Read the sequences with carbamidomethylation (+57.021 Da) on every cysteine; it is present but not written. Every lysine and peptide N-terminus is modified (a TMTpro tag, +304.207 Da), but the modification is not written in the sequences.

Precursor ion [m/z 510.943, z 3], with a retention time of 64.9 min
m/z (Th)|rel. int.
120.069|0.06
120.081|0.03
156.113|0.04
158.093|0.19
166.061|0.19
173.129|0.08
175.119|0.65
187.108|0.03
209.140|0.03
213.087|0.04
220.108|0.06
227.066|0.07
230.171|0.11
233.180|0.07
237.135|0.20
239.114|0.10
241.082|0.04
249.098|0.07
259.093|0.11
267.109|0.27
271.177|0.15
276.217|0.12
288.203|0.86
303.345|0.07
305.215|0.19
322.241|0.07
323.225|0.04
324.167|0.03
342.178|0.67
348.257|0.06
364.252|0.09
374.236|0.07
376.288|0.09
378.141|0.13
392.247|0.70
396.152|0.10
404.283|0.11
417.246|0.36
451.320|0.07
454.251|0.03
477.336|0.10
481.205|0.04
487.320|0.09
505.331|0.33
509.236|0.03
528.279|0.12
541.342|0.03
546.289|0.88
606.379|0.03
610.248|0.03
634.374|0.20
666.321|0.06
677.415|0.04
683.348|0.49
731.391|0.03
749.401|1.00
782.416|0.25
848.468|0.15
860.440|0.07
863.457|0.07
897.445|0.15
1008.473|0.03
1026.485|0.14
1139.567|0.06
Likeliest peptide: SIEDVHEEIR (99%)
Calculated mass: 1529.8010 Da
Intensity explained: 83%
Cleavages seen: 9 of 9
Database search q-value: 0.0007
Protein: dTMP kinase (Dtymk, A0ABK0L3Q7)
Residues: 307-316
Residues whose order the peaks leave open: none
Peak labels: 158.093 y1-NH3+, 175.119 y1+, 209.140 int(VH-CO), 237.135 int(VH), 239.114 int(HE-CO), 241.082 int(EE-H2O), 249.098 int(HE-H2O), 259.093 int(EE), 267.109 int(HE), 271.177 y2-NH3+, 288.203 y2+, 305.215 tag ion, 342.178 y5++, 364.252 a1+, 378.141 int(HEE-H2O), 392.247 b1+, 396.152 int(HEE), 417.246 y3+, 477.336 a2+, 481.205 int(EDVH), 487.320 b2-H2O+, 505.331 b2+, 509.236 int(HEEI), 528.279 y4-H2O+, 546.289 y4+, 606.379 a3+, 634.374 b3+, 666.321 y5-NH3+, 683.348 y5+, 731.391 b4-H2O+, 749.401 b4+, 782.416 y6+, 848.468 b5+, 897.445 y7+, 1008.473 y8-H2O+, 1026.485 y8+, 1139.567 y9+

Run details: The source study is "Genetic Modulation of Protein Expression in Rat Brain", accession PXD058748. The sample is from Rattus norvegicus. Recorded for this sample: material: whole brain. The digesting enzyme was trypsin. Acquired on Orbitrap Fusion with HCD.